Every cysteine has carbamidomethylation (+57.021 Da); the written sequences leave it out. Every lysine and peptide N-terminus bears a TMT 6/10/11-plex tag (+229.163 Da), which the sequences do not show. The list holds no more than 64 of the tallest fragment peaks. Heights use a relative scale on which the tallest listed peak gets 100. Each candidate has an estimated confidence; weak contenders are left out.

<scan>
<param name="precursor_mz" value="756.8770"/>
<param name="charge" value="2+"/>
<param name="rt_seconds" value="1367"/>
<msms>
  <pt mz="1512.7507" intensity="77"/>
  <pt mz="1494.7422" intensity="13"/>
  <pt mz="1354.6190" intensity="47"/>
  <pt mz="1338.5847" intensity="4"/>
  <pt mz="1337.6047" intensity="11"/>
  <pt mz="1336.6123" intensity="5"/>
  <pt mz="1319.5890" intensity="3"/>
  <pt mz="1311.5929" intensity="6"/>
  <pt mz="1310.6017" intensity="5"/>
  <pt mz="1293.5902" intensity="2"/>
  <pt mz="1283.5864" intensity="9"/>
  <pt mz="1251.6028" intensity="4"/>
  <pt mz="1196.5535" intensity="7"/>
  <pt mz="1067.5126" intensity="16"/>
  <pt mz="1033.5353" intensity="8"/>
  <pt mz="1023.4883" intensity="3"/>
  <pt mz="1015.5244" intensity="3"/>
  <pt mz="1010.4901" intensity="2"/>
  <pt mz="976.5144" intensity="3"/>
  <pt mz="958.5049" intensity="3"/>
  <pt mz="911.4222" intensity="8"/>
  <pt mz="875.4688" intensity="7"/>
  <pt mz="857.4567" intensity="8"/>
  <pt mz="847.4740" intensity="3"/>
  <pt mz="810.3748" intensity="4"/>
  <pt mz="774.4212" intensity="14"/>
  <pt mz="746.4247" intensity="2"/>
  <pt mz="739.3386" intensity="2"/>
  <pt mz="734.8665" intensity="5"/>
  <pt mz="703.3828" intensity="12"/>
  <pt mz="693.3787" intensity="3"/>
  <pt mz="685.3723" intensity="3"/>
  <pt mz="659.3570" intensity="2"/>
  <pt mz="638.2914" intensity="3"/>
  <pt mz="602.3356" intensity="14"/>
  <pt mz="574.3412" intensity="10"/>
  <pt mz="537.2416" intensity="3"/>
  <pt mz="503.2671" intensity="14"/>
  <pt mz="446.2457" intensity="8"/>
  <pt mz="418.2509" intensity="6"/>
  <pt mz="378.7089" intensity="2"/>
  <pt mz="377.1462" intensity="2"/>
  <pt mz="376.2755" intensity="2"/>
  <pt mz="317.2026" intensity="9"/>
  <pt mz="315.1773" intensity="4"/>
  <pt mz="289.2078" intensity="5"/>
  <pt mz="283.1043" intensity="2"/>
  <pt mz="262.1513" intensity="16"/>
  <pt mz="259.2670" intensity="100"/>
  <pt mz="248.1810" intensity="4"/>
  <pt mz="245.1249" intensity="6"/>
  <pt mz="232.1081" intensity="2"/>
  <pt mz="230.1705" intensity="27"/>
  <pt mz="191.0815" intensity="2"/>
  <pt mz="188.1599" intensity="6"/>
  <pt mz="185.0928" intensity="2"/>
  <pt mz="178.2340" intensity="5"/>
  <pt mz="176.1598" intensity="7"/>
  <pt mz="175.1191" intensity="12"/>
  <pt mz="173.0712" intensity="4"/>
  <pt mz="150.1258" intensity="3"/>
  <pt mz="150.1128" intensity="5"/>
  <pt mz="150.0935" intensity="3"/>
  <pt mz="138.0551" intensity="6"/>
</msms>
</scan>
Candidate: SEGVTATTGW[Dioxidation]SR - 90%
Chemical formula: C60[13C]4H102N17[15N]O24 | Calculated monoisotopic mass: 1511.7419 Da | Mass error: -1.6 ppm | Cleavages seen: 11 of 11 | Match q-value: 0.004 | Source protein: Glucose-6-phosphate 1-dehydrogenase (zwf, P54547) | Measured neutral mass: 1511.739 Da
Matched peaks: {"precursor": 1512.7507, "cleaved tag": 230.1705, "y2": 262.1513, "y10": 1067.5126, "b4": 602.3356, "b6": 774.4212, "b3": 503.2671, "b5": 703.3828, "y1": 175.1191, "a4": 574.3412, "b1": 317.2026, "b2": 446.2457, "b7-H2O": 857.4567, "y8": 911.4222, "b9": 1033.5353, "b7": 875.4688, "y11": 1196.5535, "a2": 418.2509, "y2-NH3": 245.1249, "a1": 289.2078, "y7": 810.3748, "b10": 1251.6028, "b5-H2O": 685.3723, "y4": 537.2416, "y5": 638.2914, "b9-H2O": 1015.5244, "b8": 976.5144, "b8-H2O": 958.5049, "a7": 847.4740, "a6": 746.4247, "y9": 1010.4901, "internal TGW[Dioxidation]": 377.1462, "y6": 739.3386}

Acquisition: Sample organism: Bacillus subtilis PY79. Sample details: strain: PY79; material: mature spores; extract: high pH reversed-phase peptide fraction; fraction: 2. The protease here was trypsin. These spectra were measured on Orbitrap Fusion.